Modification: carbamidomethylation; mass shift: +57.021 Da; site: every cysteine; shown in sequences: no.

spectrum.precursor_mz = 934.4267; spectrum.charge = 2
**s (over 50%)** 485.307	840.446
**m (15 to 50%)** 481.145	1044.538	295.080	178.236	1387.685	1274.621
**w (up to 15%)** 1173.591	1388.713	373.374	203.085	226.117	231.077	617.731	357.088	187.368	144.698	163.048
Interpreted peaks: int. PQ at 226.117, b2 at 295.080, b4 at 481.145, y4 at 485.307, y7 at 840.446, y9 at 1044.538, y10 at 1173.591, y11 at 1274.621, y12 at 1387.685
Assignment: M(ox)M(ox)GELTEGFPEEPQIK (90%)
Formula: C80H126N18O29S2 | Share of listed intensity explained: 76% | Bond coverage: 7 of 15 | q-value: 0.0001 | Protein match: Phosphotriesterase-related protein (LOC113498045, A0A7E5VZM3) | Species: Trichoplusia ni | Neutral mass: 1866.839 Da

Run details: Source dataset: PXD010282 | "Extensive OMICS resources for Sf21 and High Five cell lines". Species listed for the study: Spodoptera frugiperda and Trichoplusia ni. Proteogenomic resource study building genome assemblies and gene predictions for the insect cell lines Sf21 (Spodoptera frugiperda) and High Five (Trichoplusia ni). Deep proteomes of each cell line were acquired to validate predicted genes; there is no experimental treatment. Sample conditions: strain: High Five; material: cells; extract: tryptic peptides, high pH reversed-phase prefractionated; method: MaxQuant Andromeda peak list, HCD FTMS. The digestion used trypsin. Fragment peaks have been charge-reduced to 1+ wherever their charge could be determined.